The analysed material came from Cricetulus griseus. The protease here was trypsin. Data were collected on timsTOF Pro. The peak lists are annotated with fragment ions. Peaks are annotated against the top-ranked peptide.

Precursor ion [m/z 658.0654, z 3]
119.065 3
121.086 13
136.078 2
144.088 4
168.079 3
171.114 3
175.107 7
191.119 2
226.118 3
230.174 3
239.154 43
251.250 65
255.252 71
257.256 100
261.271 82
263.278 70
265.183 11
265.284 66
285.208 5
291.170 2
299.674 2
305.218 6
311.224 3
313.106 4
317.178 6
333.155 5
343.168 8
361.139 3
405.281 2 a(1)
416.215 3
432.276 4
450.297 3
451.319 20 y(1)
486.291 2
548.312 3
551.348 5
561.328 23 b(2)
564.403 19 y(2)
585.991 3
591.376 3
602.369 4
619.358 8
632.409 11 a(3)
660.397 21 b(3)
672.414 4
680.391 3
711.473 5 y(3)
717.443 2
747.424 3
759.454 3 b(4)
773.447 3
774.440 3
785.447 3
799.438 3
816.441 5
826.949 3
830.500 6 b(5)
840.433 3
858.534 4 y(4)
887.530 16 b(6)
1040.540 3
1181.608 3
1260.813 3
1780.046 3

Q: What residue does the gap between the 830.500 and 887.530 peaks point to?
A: The interval measures 57.030 and matches glycine (G), residue mass 57.021.

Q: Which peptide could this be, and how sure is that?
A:
1. [+304.2071]-QQVVAGINFFIK[+304.2071], 99%

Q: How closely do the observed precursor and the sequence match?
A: We calculate m/z 658.0674, so the error is -3.0 ppm.

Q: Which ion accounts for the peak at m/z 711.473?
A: m/z 711.473 is due to y(3), that is, the last 3 residues (FIK), charge 1+.